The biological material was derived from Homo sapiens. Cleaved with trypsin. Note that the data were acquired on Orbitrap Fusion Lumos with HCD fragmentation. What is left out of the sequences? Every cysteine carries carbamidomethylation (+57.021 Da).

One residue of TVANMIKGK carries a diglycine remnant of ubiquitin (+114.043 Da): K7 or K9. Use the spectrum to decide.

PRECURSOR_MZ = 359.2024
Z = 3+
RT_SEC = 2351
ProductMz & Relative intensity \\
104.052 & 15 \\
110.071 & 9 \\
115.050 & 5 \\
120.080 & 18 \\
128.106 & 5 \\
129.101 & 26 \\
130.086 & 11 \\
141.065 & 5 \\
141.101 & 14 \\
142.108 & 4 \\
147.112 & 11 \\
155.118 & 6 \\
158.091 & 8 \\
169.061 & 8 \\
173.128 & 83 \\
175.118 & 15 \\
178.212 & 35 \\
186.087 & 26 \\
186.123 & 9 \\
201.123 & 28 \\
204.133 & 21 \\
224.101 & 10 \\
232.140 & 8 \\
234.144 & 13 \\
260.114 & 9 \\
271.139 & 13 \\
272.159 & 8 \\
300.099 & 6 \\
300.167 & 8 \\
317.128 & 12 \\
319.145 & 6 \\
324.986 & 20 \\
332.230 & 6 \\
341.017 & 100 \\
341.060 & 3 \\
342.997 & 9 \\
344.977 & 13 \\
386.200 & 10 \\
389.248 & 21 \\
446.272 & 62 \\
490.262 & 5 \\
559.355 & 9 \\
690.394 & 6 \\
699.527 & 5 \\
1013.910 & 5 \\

The modified site is K7, giving TVANMIK[GG]GK. Compatible with y1 at 147.112 and y2 at 204.133: K7. Not compatible: K9.

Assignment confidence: 99%
Explained peaks: 147.112 y1 +K, 204.133 y2 +G, 446.272 y3 +K[GG], 559.355 y4 +I, 690.394 y5 +M, 201.123 b2 +TV, 272.159 b3 +A, 386.200 b4 +N, 129.101 y1-H2O, 130.086 y1-NH3, 186.123 y2-H2O, 173.128 a2, 317.128 int ANM, 104.052 imm. M